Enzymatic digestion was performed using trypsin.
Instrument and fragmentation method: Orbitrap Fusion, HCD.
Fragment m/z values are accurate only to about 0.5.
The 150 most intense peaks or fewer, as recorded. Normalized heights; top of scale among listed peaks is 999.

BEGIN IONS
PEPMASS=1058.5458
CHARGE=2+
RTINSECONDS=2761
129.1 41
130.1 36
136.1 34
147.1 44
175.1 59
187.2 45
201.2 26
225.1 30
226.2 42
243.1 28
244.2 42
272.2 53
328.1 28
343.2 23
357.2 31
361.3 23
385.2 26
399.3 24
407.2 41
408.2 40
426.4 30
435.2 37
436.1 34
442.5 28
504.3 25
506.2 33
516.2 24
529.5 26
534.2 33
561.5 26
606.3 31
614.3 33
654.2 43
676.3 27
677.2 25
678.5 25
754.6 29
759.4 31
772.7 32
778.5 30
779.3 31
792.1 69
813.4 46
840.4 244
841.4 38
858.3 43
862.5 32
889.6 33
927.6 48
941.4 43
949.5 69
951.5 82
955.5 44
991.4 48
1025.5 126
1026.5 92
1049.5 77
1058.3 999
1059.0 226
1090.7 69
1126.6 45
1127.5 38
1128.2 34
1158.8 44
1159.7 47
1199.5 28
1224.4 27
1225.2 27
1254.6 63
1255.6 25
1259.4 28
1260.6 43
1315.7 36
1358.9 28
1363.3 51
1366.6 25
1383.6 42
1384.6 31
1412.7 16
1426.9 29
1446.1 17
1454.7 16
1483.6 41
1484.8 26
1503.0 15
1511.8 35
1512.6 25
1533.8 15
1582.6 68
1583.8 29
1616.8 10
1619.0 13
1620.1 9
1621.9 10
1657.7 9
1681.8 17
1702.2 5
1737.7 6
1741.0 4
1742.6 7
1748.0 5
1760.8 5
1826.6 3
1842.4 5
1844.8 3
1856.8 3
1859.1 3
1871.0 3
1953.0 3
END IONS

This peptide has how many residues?
Number of residues: 19.

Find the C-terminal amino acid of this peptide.
The residue is lysine (K).

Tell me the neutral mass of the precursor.
From (m/z − 1.00728) × 2 we get 2115.077 Da.

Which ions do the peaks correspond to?
- 147.1: y1 +K
- 361.3: y3 +TL
- 561.5: y5 +SL
- 1254.6: y11
- 1383.6: y12 +E
- 1511.8: y13 +Q
- 1582.6: y14 +A
- 792.1: y14++
- 1681.8: y15 +V
- 951.5: y17++ +GY
- 272.2: b3 +TLG
- 435.2: b4 +Y
- 534.2: b5 +V
- 862.5: b8 +AQE
- 778.5: b14++
- 1856.8: b17 +SLT
- 129.1: y1-H2O
- 243.1: y2-NH3
- 343.2: y3-H2O
- 516.2: b5-H2O
- 1737.7: b16-H2O
- 1953.0: b18-NH3
- 187.2: a2
- 244.2: a3
- 407.2: a4
- 506.2: a5
- 1049.5: precursor-H2O++
- 136.1: Y immonium
- 1255.6: y11 isotope
- 1384.6: y12 isotope
- 1512.6: y13 isotope
- 1583.8: y14 isotope

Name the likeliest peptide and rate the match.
{"TLGYVAQEGESEKYSLTLK": 0.99}

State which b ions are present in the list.
b3, b4, b5, b8, b14 and b17.